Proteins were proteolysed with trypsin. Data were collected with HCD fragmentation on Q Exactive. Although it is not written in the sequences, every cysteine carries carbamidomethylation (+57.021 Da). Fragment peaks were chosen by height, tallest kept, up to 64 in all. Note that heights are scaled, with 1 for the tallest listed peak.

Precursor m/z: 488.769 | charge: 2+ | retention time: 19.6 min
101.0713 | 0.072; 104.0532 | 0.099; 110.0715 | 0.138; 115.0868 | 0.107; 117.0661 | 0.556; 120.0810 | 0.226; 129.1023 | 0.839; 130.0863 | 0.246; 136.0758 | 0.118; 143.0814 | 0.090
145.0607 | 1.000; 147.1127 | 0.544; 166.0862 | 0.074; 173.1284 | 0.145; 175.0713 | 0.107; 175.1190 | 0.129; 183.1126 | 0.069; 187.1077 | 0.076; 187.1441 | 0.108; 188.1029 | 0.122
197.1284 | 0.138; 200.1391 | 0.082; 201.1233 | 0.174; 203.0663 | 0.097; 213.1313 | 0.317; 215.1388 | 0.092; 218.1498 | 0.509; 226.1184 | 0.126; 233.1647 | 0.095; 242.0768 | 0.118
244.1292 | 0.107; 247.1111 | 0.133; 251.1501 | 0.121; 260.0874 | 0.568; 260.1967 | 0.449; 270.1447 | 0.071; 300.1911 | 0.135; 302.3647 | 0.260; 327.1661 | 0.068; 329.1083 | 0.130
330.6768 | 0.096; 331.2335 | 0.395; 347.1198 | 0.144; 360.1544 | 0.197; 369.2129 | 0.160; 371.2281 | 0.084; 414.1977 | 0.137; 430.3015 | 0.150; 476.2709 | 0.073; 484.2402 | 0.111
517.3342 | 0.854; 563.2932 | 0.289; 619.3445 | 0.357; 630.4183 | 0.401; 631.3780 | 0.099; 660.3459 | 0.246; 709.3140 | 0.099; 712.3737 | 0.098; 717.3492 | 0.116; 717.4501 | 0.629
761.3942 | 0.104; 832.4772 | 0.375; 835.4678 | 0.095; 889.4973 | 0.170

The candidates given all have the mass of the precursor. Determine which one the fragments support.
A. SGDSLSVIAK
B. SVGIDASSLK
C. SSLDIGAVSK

Choose A, SGDSLSVIAK.

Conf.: very high, 99%
What each peak is:
m/z 147.1127: y(1) +K
m/z 218.1498: y(2) +A
m/z 331.2335: y(3) +I
m/z 430.3015: y(4) +V
m/z 517.3342: y(5) +S
m/z 630.4183: y(6) +L
m/z 717.4501: y(7) +S
m/z 832.4772: y(8) +D
m/z 889.4973: y(9) +G
m/z 145.0607: b(2) +SG
m/z 260.0874: b(3) +D
m/z 347.1198: b(4) +S
m/z 129.1023: y(1)-H2O
m/z 130.0863: y(1)-NH3
m/z 200.1391: y(2)-H2O
m/z 201.1233: y(2)-NH3
m/z 242.0768: b(3)-H2O
m/z 329.1083: b(4)-H2O
m/z 117.0661: a(2)
m/z 175.0713: int(DS-CO)
m/z 187.1077: int(SV)
m/z 203.0663: int(DS)
m/z 300.1911: int(LSV)
m/z 371.2281: int(SVIA)